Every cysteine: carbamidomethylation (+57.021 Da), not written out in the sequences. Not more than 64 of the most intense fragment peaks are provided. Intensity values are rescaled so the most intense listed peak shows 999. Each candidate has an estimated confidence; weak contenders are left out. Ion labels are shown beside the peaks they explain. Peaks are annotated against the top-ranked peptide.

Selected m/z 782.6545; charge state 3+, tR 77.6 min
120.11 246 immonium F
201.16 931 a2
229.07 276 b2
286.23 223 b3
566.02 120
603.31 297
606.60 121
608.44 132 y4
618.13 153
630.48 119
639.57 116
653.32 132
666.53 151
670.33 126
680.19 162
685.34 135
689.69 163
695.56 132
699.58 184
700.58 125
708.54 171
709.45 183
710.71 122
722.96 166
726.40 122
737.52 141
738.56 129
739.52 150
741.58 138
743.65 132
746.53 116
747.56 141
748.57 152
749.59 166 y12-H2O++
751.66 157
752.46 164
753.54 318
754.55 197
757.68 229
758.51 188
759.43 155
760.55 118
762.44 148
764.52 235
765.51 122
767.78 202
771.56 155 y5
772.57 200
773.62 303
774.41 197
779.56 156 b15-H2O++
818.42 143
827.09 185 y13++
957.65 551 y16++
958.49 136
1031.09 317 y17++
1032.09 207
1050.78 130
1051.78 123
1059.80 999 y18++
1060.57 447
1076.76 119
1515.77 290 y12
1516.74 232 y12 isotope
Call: DLGFGGFHPDDSSENYCWSR - 0.90
Theoretical neutral mass: 2344.9444 Da | Precursor mass error: -1.1 ppm | Share of listed intensity explained: 37% | Bonds covered: 7 of 19 | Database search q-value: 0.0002 | Species: Toxoplasma gondii | Order not fixed by the main ion series: D1-L2, G5-F7, P9-N15, C17-R20

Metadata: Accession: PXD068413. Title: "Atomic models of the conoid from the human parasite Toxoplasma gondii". This sample is of Toxoplasma gondii origin. Digestion: trypsin. Tandem mass spectra were obtained on Orbitrap Eclipse. Fragment tolerance: 0.5 m/z.